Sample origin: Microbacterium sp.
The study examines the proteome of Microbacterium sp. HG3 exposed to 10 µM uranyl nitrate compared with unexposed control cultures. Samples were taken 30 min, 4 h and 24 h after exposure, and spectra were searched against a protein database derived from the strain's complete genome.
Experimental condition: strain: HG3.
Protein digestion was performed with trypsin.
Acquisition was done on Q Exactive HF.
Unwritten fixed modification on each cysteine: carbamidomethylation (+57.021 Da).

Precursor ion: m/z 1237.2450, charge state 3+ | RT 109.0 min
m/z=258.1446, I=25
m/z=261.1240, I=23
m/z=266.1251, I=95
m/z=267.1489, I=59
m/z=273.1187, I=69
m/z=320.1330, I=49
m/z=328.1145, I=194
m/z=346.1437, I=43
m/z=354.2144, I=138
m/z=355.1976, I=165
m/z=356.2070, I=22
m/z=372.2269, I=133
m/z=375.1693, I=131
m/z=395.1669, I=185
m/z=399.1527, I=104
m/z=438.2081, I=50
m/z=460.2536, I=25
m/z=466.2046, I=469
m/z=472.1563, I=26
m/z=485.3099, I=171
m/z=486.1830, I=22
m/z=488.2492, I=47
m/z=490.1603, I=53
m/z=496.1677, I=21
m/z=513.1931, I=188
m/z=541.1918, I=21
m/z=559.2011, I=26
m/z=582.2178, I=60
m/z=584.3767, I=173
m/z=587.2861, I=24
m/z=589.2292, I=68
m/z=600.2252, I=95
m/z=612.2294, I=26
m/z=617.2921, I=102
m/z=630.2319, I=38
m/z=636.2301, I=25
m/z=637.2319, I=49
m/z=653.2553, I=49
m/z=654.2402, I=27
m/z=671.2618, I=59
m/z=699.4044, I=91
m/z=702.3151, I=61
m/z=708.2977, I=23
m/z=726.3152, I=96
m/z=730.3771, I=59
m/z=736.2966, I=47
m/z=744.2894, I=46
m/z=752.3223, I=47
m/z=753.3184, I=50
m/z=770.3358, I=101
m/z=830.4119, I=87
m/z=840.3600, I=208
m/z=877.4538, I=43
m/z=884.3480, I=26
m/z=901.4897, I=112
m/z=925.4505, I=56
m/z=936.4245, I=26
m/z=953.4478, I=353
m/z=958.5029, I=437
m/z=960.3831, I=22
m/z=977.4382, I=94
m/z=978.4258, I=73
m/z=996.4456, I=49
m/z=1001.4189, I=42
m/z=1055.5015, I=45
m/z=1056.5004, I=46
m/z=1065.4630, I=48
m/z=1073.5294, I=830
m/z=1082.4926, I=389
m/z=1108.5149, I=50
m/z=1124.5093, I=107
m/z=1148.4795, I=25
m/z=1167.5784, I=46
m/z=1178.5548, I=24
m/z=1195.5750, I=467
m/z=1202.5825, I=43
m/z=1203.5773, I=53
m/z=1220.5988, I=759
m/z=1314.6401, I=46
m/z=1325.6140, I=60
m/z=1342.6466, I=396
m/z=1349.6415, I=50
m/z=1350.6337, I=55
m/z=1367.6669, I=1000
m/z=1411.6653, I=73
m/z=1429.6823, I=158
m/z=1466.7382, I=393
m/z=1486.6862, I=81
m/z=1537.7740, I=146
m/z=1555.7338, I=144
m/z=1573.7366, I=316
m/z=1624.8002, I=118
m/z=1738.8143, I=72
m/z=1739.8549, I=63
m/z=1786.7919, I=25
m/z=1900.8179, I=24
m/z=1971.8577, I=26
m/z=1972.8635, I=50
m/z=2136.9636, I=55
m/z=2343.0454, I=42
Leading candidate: AGHEAPYNIELFSGSPDDANSAVFFN[+0.9840]GAMDVLQPK, probability 99%
Mods: deamidation on N26
Chemical formula: C165H241N41O55S
Precursor mass error: +2.4 ppm
Bond coverage: 26 of 34
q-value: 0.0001
Assigned peaks: {"internal SAV": 258.1446, "internal PY": 261.1240, "b3": 266.1251, "internal ANS": 273.1187, "internal PDD": 328.1145, "internal MDV": 346.1437, "y3-H2O": 354.2144, "y3-NH3": 355.1976, "y3": 372.2269, "internal PYN": 375.1693, "b4": 395.1669, "internal PDDA": 399.1527, "a5": 438.2081, "b5": 466.2046, "y4": 485.3099, "internal PYNI": 488.2492, "internal PDDAN": 513.1931, "y5": 584.3767, "internal PDDANS": 600.2252, "internal PYNIE": 617.2921, "y6": 699.4044, "b7-H2O": 708.2977, "b7": 726.3152, "internal PYNIEL": 730.3771, "b8": 840.3600, "y8": 901.4897, "a9": 925.4505, "b9-NH3": 936.4245, "b9": 953.4478, "y9": 958.5029, "b19-H2O^2+": 977.4382, "y10-H2O": 1055.5015, "y10-NH3": 1056.5004, "b10-NH3": 1065.4630, "y10": 1073.5294, "b10": 1082.4926, "a11": 1167.5784, "b11-NH3": 1178.5548, "b11": 1195.5750, "y11-H2O": 1202.5825, "y11-NH3": 1203.5773, "y11": 1220.5988, "y25^2+": 1314.6401, "b12-NH3": 1325.6140, "b12": 1342.6466, "y12-H2O": 1349.6415, "y12-NH3": 1350.6337, "y12": 1367.6669, "b13-H2O": 1411.6653, "b13": 1429.6823, "y13": 1466.7382, "b14": 1486.6862, "y14": 1537.7740, "b15-H2O": 1555.7338, "b15": 1573.7366, "y15": 1624.8002, "b18": 1900.8179, "b19": 1971.8577, "b19 isotope": 1972.8635, "y20": 2136.9636, "b23": 2343.0454}